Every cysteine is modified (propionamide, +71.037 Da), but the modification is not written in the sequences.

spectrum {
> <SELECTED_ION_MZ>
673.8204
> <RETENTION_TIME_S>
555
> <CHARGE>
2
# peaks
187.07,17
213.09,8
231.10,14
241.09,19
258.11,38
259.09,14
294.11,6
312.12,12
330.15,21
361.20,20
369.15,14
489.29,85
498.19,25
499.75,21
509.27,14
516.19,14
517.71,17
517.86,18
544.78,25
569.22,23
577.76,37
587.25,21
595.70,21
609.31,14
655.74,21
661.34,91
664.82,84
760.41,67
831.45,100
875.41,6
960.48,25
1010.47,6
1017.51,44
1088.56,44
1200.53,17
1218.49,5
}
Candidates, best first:
  EEAGEAVGDWRK, probability 99%
Mods: none | Calculated mass: 1345.6262 Da | Error: +0.0 ppm | Matched intensity: 73% | Bond coverage: 9 of 11 | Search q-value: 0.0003 | From protein: Troponin I2, fast skeletal type (A0A8P4K913) | Location: 137-148 | Taxon: Dicentrarchus labrax
Peak annotations: 831.45: y7, 661.34: y5, 489.29: y3, 664.82: parent-H2O^2, 760.41: y6, 1017.51: y9, 1088.56: y10, 258.11: int EAG, 544.78: y10^2, 498.19: b5-H2O, 960.48: y8, 569.22: b6-H2O, 187.07: int GE, 1200.53: b11, 259.09: b2, 509.27: y9^2, 516.19: b5, 609.31: y11^2, 312.12: b3-H2O

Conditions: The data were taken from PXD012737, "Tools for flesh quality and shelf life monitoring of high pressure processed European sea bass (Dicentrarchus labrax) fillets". Taxon: Dicentrarchus labrax. Experimental condition: run type: pooled QC. Cleavage enzyme: trypsin. Analysis was carried out on TripleTOF 5600.